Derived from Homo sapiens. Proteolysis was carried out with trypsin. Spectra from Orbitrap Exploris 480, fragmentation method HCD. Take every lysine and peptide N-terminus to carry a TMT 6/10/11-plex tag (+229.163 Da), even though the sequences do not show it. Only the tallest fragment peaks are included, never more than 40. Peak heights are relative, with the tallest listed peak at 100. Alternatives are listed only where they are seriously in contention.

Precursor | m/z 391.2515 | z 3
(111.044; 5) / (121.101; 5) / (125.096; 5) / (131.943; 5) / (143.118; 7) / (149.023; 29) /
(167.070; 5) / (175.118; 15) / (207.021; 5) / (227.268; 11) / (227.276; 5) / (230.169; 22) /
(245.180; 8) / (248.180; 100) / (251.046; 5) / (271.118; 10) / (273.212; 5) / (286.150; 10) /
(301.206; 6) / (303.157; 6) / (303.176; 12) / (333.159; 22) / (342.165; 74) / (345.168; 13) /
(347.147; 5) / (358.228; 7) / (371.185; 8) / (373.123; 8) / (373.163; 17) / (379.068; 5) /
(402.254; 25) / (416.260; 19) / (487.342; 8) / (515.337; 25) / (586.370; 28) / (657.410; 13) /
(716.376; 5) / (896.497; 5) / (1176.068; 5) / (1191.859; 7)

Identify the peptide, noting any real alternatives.
ATLAAVLQR (prob. 99%)

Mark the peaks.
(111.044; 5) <?> / (121.101; 5) <?> / (125.096; 5) <?> / (131.943; 5) <?> / (143.118; 7) <?> / (149.023; 29) <?> /
(167.070; 5) <?> / (175.118; 15) <y1> / (207.021; 5) <?> / (227.268; 11) <?> / (227.276; 5) <?> / (230.169; 22) <tag ion> /
(245.180; 8) <?> / (248.180; 100) <?> / (251.046; 5) <?> / (271.118; 10) <?> / (273.212; 5) <a1> / (286.150; 10) <y2-NH3> /
(301.206; 6) <b1> / (303.157; 6) <?> / (303.176; 12) <y2> / (333.159; 22) <?> / (342.165; 74) <?> / (345.168; 13) <?> /
(347.147; 5) <?> / (358.228; 7) <?> / (371.185; 8) <?> / (373.123; 8) <?> / (373.163; 17) <?> / (379.068; 5) <?> /
(402.254; 25) <b2> / (416.260; 19) <y3> / (487.342; 8) <a3> / (515.337; 25) <b3> / (586.370; 28) <b4> / (657.410; 13) <b5> /
(716.376; 5) <?> / (896.497; 5) <?> / (1176.068; 5) <?> / (1191.859; 7) <?>

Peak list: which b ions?
b1, b2, b3, b4 and b5.

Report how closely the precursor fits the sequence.
The expected m/z is 391.2502, making the error +3.3 ppm.

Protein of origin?
Hexokinase-2 (HK2, P52789), residues 388 to 396.

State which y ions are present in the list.
y1, y2 and y3.